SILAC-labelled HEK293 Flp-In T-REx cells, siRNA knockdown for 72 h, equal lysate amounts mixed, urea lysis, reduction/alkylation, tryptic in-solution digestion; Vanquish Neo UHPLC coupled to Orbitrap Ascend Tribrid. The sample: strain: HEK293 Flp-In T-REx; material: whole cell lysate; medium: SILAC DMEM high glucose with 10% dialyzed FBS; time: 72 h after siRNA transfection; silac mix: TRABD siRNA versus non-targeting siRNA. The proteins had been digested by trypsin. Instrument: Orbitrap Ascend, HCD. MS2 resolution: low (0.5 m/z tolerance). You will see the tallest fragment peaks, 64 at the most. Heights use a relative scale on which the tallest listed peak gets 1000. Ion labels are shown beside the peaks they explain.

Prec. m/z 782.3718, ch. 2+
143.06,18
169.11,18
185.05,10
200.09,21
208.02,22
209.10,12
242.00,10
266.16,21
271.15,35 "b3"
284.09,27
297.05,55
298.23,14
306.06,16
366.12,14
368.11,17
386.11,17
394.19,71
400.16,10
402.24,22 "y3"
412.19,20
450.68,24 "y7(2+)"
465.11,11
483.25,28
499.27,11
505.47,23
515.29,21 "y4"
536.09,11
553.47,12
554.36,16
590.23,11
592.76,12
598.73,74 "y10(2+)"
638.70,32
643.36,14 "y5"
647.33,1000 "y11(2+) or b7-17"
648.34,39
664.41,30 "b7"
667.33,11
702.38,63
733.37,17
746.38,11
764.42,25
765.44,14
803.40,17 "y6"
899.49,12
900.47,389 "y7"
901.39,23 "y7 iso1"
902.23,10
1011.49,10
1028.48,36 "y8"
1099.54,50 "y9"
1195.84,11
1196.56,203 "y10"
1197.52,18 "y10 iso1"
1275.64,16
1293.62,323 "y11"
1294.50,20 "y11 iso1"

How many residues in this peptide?
Its length is 14 residues.

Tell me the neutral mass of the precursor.
First m/z − 1.00728, then × 2: 1562.729 Da.

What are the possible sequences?
1. AAQPPAQPC(+57.02)QLC(+57.02)GR(+10.01): 99%

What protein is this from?
Zinc finger protein 428 (ZNF428, Q96B54), residues 85 to 98.

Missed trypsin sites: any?
Zero missed sites.

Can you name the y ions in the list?
y3, y4, y5, y6, y7, y8, y9, y10 and y11.

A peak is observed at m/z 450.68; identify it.
Peak m/z 450.68 -> y7(2+): the last 7 residues (PCQLCGR), charge 2+.